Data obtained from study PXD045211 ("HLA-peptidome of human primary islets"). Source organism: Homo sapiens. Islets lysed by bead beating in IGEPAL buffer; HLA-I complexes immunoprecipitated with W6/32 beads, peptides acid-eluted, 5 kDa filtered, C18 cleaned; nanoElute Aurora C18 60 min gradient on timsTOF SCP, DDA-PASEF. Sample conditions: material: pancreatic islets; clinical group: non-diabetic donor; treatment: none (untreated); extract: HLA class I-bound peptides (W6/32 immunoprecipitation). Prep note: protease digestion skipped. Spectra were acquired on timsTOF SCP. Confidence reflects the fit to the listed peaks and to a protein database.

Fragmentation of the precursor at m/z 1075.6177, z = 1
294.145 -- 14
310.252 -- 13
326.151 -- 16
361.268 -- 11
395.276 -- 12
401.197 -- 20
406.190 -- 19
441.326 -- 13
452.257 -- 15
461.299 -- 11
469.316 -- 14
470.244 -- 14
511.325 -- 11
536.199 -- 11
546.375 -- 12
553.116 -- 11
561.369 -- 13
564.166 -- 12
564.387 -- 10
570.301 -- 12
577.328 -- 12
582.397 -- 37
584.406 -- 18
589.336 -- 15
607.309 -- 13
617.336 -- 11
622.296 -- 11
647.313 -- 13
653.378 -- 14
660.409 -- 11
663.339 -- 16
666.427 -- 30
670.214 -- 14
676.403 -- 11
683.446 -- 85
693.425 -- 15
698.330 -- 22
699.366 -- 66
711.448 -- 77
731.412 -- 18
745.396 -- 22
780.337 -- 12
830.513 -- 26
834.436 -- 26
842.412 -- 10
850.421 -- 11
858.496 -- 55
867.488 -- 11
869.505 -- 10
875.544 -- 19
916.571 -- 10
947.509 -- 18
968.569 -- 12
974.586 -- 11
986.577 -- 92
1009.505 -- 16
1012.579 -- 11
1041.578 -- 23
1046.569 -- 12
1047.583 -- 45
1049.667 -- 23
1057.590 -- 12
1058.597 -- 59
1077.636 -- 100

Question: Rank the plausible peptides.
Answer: {"KLGLGLEFQA": 0.99}

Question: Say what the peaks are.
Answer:
- b5, 469.32
- b6-H2O, 564.39
- b6, 582.40
- y5, 607.31
- y6-NH3, 647.31
- a7, 683.45
- b7-H2O, 693.43
- b7, 711.45
- a8, 830.51
- y8, 834.44
- b8, 858.50
- y9, 947.51
- b9-H2O, 968.57
- b9, 986.58
- precursor-H2O, 1057.59
- precursor-NH3, 1058.60

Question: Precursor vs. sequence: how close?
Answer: theoretical_mz=1075.6146; error=+2.9 ppm.

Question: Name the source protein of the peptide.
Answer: Non-selective voltage-gated ion channel VDAC1 (VDAC1, P21796), residues 274 to 283.

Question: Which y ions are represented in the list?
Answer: y5, y8 and y9.

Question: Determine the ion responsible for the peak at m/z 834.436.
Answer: m/z 834.436 is identified as y8, representing the last 8 residues (GLGLEFQA), charge 1+.